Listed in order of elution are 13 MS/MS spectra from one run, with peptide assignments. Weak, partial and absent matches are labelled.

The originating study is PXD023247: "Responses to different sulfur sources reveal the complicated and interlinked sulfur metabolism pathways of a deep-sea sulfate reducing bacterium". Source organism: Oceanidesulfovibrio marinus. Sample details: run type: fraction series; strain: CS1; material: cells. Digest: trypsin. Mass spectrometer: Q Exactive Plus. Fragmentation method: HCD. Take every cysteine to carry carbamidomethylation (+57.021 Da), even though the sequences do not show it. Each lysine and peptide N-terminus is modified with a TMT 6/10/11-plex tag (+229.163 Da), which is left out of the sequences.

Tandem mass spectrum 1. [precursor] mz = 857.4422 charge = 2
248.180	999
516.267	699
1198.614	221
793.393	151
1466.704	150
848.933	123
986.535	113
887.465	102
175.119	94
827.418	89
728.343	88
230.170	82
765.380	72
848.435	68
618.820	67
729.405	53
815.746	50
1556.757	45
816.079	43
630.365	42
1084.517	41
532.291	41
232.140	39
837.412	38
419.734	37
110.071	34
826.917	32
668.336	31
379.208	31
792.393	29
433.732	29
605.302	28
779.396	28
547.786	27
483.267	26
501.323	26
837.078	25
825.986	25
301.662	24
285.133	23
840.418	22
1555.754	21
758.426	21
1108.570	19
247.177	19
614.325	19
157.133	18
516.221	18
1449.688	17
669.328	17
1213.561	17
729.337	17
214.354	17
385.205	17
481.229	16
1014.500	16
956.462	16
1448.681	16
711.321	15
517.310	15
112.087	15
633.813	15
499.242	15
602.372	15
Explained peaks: 110.071 is Imm-H, 112.087 is Imm-R-NH3, 175.119 is y1, 230.170 is intact tag, 232.140 is y2, 285.133 is internal-HF, 379.208 is y3, 499.242 is y4-NH3, 501.323 is b3, 516.267 is y4, 602.372 is a4, 630.365 is b4, 668.336 is b11^2, 711.321 is y6-NH3, 728.343 is y6, 758.426 is b6, 827.418 is y7, 848.435 is precursor-H2O^2, 848.933 is precursor-NH3^2, 887.465 is b7, 956.462 is y8, 986.535 is b8, 1084.517 is y10, 1198.614 is b10, 1213.561 is y11
Candidate: ALSEGAEVPDHFGR
Probability correct: 99%
Matched intensity: 47%
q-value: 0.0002
Organism: Oceanidesulfovibrio marinus

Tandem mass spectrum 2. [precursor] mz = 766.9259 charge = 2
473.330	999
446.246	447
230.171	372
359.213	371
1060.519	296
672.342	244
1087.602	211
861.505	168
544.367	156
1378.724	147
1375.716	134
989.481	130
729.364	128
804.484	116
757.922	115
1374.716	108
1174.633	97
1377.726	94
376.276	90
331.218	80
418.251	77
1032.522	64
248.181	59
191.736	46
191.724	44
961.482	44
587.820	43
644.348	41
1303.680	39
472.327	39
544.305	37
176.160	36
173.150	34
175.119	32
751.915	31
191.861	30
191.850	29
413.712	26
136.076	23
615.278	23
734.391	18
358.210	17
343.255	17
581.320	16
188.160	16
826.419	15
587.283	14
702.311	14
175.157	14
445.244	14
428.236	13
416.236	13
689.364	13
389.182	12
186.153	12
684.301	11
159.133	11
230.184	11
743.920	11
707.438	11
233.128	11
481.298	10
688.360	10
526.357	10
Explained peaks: 136.076 is Imm-Y, 230.171 is intact tag, 331.218 is a1, 359.213 is b1, 376.276 is y1, 389.182 is internal-GPYA, 418.251 is a2, 428.236 is b2-H2O, 446.246 is b2, 473.330 is y2, 526.357 is y3-H2O, 544.305 is y8^2, 544.367 is y3, 587.820 is y9^2, 615.278 is internal-PEGPYA, 644.348 is a4, 672.342 is b4, 707.438 is y4, 729.364 is b5, 757.922 is precursor-H2O^2, 804.484 is y5, 826.419 is b6, 861.505 is y6, 961.482 is a7, 989.481 is b7, 1032.522 is a8, 1060.519 is b8, 1087.602 is y8, 1174.633 is y9
Candidate: ESPEGPYAPK
Probability correct: 99%
Matched intensity: 79%
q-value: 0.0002
Organism: Oceanidesulfovibrio marinus

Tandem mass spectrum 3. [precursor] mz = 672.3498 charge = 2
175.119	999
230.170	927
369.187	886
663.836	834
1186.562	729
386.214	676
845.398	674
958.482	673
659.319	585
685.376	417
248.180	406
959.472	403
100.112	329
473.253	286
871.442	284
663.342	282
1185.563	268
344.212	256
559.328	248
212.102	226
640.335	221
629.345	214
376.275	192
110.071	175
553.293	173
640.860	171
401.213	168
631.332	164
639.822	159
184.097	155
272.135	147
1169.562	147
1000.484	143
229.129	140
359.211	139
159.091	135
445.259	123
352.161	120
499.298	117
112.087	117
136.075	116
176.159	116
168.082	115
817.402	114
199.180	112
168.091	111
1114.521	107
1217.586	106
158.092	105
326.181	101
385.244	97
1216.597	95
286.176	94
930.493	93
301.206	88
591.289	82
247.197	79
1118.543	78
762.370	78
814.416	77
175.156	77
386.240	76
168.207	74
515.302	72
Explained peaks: 112.087 is Imm-R-NH3, 158.092 is y1-NH3, 159.091 is Imm-W, 175.119 is y1, 212.102 is internal-PN, 230.170 is intact tag, 272.135 is y2-NH3, 344.212 is b1, 369.187 is y3-NH3, 386.214 is y3, 445.259 is a2, 473.253 is b2, 499.298 is y4, 659.319 is b4, 663.342 is precursor-H2O^2, 663.836 is precursor-NH3^2, 685.376 is y5, 814.416 is y6, 817.402 is a5, 845.398 is b5, 871.442 is y7, 930.493 is a6, 958.482 is b6, 1000.484 is y8
Candidate: NEGEWIPNR
Probability correct: 99%
Matched intensity: 58%
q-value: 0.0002
Organism: Oceanidesulfovibrio marinus

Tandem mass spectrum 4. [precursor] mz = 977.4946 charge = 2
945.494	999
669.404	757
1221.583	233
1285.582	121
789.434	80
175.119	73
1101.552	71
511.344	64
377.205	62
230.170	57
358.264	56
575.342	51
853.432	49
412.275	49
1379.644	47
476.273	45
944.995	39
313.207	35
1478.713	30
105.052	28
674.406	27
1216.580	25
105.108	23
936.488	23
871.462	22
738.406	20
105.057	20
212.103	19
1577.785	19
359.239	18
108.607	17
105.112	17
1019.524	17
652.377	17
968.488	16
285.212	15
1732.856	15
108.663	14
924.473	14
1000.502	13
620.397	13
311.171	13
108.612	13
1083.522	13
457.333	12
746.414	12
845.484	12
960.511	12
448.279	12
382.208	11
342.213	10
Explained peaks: 175.119 is y1, 212.103 is internal-PN, 230.170 is intact tag, 311.171 is internal-PNV, 342.213 is y3-NH3, 359.239 is y3, 377.205 is b1, 382.208 is internal-PNVA, 412.275 is b2-CH4SO, 448.279 is a2, 476.273 is b2, 511.344 is b3-CH4SO, 575.342 is b3, 652.377 is y6-NH3, 669.404 is y6, 674.406 is b4-CH4SO, 738.406 is b4, 789.434 is b5-CH4SO, 853.432 is b5, 871.462 is y8, 945.494 is precursor-CH4SO^2, 968.488 is precursor-H2O^2, 1000.502 is y9, 1019.524 is b7-CH4SO, 1083.522 is b7, 1101.552 is y10, 1216.580 is y11, 1221.583 is b9-CH4SO, 1285.582 is b9, 1379.644 is y12, 1478.713 is y13, 1577.785 is y14
Candidate: M[+15.9949]VVYDTESDPNVALR
Probability correct: 99%
Matched intensity: 89%
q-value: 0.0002

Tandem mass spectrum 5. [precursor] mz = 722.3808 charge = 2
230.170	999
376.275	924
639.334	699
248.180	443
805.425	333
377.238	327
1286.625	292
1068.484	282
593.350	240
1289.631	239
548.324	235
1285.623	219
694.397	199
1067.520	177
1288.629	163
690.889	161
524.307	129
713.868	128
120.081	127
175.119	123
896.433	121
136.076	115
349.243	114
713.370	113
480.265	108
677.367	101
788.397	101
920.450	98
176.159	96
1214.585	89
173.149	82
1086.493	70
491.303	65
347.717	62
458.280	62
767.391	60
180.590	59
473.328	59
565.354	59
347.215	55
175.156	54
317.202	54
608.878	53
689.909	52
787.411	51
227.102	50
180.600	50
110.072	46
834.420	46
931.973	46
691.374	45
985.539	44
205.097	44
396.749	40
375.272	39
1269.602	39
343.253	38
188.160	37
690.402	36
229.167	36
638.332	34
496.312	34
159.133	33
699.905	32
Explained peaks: 120.081 is Imm-F, 230.170 is intact tag, 349.243 is a1, 376.275 is y1, 377.238 is b1, 491.303 is y2, 496.312 is a2, 524.307 is b2, 548.324 is y3, 639.334 is b3, 677.367 is y4, 713.370 is precursor-H2O^2, 713.868 is precursor-NH3^2, 767.391 is b4, 787.411 is y5-H2O, 788.397 is y5-NH3, 805.425 is y5, 896.433 is b5, 920.450 is y6, 1067.520 is y7, 1068.484 is b7
Candidate: FFDQEGDK
Probability correct: 99%
Matched intensity: 57%
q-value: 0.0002
Organism: Oceanidesulfovibrio marinus

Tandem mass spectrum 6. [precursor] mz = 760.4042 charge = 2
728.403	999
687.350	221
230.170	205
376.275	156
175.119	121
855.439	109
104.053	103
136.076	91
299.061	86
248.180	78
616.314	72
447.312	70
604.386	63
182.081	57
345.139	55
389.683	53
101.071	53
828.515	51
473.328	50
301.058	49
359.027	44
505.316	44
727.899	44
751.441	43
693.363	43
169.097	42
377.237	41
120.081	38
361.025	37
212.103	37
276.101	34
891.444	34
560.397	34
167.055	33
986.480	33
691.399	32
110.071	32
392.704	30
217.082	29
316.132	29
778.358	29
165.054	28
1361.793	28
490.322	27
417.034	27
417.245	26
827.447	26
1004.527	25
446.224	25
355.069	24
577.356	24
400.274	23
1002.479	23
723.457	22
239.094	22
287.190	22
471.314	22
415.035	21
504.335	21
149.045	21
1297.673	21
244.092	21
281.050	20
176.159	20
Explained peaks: 104.053 is Imm-M, 175.119 is y1, 230.170 is intact tag, 287.190 is b1, 400.274 is b2, 417.245 is y3, 471.314 is b3, 728.403 is precursor-CH4SO^2
Candidate: GLAM[+15.9949]LNEELER
Probability correct: 90%
Matched intensity: 38%
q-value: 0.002
Organism: Oceanidesulfovibrio marinus

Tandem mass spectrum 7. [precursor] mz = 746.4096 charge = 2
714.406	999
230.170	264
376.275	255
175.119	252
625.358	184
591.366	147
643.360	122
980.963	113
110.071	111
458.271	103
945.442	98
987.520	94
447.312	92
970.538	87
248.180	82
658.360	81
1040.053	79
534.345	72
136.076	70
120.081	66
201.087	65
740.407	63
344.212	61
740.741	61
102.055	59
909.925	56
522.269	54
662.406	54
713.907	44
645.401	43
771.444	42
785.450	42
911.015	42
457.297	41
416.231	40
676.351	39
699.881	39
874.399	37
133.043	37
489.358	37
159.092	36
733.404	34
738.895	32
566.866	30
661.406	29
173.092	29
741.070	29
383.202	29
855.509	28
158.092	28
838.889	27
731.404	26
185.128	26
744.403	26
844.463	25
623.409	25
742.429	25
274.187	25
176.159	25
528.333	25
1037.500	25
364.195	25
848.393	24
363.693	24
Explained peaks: 158.092 is y1-NH3, 175.119 is y1, 230.170 is intact tag, 274.187 is y2, 344.212 is b1, 457.297 is b2, 458.271 is y4-CH4SO, 522.269 is y4, 528.333 is b3, 643.360 is b4, 714.406 is precursor-CH4SO^2, 742.429 is b5, 785.450 is y7-CH4SO, 855.509 is b6, 970.538 is b7
Candidate: NIADVLDM[+15.9949]TVR
Probability correct: 99%
Matched intensity: 43%
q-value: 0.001

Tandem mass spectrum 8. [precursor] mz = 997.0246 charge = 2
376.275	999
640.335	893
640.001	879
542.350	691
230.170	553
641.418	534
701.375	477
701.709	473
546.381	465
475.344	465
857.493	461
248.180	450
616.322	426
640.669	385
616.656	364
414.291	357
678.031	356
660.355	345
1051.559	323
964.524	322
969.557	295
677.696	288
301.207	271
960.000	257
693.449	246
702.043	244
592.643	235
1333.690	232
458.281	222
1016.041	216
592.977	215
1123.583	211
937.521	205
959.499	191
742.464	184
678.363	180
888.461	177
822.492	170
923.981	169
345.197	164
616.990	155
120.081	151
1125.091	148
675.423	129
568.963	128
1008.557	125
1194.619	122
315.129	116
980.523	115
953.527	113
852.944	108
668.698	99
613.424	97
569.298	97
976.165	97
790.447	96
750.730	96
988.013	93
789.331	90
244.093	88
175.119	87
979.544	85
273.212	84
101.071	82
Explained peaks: 230.170 is intact tag, 345.197 is b1, 376.275 is y1, 458.281 is b2, 546.381 is y3, 675.423 is y4, 790.447 is y5, 988.013 is precursor-H2O^2
Candidate: DIWPTM[+15.9949]VDDEGLK
Probability correct: 60%
Competing matches: DIW[+15.9949]PTMVDDEGLK (30%)
Positional isomers that this scan does not fully resolve.
Organism: Oceanidesulfovibrio marinus

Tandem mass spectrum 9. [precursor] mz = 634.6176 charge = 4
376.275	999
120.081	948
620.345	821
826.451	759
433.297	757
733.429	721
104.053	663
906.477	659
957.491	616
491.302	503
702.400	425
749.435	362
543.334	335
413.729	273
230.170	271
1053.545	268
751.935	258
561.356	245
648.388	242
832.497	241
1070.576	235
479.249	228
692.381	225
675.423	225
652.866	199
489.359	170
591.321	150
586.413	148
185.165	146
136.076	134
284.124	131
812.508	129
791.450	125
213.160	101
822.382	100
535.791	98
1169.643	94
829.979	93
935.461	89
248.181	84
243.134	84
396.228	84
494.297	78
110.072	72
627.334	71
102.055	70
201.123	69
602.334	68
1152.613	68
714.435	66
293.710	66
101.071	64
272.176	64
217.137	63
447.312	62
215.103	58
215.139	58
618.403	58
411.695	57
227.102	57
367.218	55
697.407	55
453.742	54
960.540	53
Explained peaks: 102.055 is Imm-E, 104.053 is Imm-M, 136.076 is Imm-Y, 230.170 is intact tag, 376.275 is y1, 489.359 is y2, 494.297 is b5^2, 618.403 is y3, 652.866 is b8^2, 675.423 is y4, 702.400 is b9^2, 751.935 is b10^2, 829.979 is b12^2
Candidate: ADKDVPYGVVVGAMGEIK
Probability correct: 99%
Matched intensity: 25%
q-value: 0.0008
Probably co-isolated: AIEPGEMLVIEDK/3 at m/z 634.69, with 491.302 is y2, 543.334 is b3, 620.345 is y3, 697.407 is b5, 733.429 is y4, 826.451 is b6, 832.497 is y5, 957.491 is b7, 1070.576 is b8, 1169.643 is b9

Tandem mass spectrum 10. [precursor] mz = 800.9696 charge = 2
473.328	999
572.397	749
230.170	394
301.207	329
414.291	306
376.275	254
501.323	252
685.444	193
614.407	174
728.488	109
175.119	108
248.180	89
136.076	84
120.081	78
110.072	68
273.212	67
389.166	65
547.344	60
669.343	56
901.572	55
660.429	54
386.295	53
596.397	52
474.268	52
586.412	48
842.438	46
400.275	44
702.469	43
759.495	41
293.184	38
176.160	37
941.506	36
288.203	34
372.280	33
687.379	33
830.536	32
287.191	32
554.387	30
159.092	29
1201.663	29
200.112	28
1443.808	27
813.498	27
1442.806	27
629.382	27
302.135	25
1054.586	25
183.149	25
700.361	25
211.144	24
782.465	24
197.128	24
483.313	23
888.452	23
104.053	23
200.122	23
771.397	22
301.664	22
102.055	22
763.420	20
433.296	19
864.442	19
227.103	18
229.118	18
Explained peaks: 102.055 is Imm-E, 120.081 is Imm-F, 175.119 is y1, 230.170 is intact tag, 287.191 is b1, 372.280 is a2, 400.275 is b2, 474.268 is y4, 547.344 is b3, 660.429 is b4, 700.361 is y6, 759.495 is b5, 771.397 is y7, 830.536 is b6, 842.438 is y8, 901.572 is b7, 941.506 is y9, 1054.586 is y10, 1201.663 is y11
Candidate: GLFLVAAPEGIER
Probability correct: 90%
Matched intensity: 20%
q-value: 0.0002
Organism: Oceanidesulfovibrio marinus

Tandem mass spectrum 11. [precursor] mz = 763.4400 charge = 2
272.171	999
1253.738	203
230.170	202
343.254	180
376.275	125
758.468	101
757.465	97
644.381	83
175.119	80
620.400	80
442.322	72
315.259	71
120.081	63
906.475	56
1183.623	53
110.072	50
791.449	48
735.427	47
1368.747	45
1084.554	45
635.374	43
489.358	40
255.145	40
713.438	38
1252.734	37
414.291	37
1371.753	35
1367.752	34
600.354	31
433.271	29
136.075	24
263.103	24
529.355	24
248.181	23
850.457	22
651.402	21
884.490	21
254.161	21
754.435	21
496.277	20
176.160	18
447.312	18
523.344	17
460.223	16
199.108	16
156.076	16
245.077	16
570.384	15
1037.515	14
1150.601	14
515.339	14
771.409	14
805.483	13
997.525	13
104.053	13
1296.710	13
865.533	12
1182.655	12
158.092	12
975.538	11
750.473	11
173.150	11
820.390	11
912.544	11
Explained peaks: 104.053 is Imm-M, 120.081 is Imm-F, 230.170 is intact tag, 315.259 is a1, 343.254 is b1, 376.275 is y1, 442.322 is b2, 489.358 is y2, 529.355 is b3, 620.400 is y3, 735.427 is y4, 754.435 is precursor-H2O^2, 791.449 is b5, 850.457 is y5, 906.475 is b6, 997.525 is y6, 1037.515 is b7, 1084.554 is y7, 1150.601 is b8, 1183.623 is y8
Candidate: IVSFDDMLK
Probability correct: 99%
Matched intensity: 33%
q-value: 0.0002
Organism: Oceanidesulfovibrio marinus
Probably co-isolated: LATELPGLLDPR/2 at m/z 762.45, with 175.119 is y1, 272.171 is y2, 414.291 is b2, 515.339 is b3, 644.381 is b4, 757.465 is b5, 1252.734 is b10

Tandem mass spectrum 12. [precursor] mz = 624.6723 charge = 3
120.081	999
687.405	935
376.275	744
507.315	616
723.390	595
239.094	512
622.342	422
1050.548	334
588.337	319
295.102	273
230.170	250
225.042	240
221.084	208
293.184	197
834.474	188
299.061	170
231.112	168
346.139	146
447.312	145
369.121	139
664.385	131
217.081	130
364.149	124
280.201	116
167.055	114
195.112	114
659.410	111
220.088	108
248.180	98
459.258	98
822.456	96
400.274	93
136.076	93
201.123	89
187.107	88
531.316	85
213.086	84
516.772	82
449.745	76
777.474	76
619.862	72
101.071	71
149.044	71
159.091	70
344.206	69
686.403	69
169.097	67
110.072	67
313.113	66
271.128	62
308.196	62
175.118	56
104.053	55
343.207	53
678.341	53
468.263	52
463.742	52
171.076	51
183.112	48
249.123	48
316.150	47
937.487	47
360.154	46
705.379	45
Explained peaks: 104.053 is Imm-M, 120.081 is Imm-F, 183.112 is internal-VT-H2O, 201.123 is internal-VT, 217.081 is internal-TD, 230.170 is intact tag, 231.112 is internal-FT-H2O, 249.123 is internal-FT, 316.150 is internal-TDV, 346.139 is internal-FTD-H2O, 364.149 is internal-FTD, 376.275 is y1, 400.274 is b2, 507.315 is y2, 531.316 is b3, 588.337 is b4, 622.342 is y3, 659.410 is a5, 687.405 is b5, 705.379 is y4-H2O, 723.390 is y4, 822.456 is y5, 834.474 is b6, 937.487 is y6, 1050.548 is b8
Candidate: GIMGVFTDVTDMK
Probability correct: 99%
Matched intensity: 61%
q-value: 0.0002
Organism: Oceanidesulfovibrio marinus

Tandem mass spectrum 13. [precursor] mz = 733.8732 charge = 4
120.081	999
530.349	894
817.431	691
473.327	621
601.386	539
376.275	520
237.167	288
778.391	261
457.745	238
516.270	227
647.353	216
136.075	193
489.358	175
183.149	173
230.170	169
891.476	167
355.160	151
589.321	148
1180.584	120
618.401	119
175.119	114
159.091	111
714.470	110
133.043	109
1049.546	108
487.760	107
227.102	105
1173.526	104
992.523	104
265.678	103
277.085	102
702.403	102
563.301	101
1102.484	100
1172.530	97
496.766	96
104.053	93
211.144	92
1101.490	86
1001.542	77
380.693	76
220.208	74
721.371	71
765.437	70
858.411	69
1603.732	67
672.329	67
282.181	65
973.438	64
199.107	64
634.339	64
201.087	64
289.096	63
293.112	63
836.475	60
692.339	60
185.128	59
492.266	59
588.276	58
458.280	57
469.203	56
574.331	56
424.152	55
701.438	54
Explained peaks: 104.053 is Imm-M, 120.081 is Imm-F, 185.128 is internal-LA, 199.107 is internal-EP-CO, 227.102 is internal-EP, 230.170 is intact tag, 237.167 is y2^2, 265.678 is y3^2, 277.085 is internal-M[+15.9949]E, 355.160 is internal-PEQ, 376.275 is y1, 424.152 is internal-FM[+15.9949]E, 469.203 is internal-PEQGG, 473.327 is y2, 530.349 is y3, 563.301 is b3, 601.386 is y4, 634.339 is b4, 714.470 is y5, 721.371 is b5, 778.391 is b6, 891.476 is b7, 992.523 is b8, 1049.546 is b9, 1180.584 is b10, 1603.732 is b13
Candidate: AFDASGLTGMFM[+15.9949]EPEQGGFLAGPK
Probability correct: 55%
Competing matches: AFDASGLTGM[+15.9949]FMEPEQGGFLAGPK (45%)
Positional isomers that this scan does not fully resolve.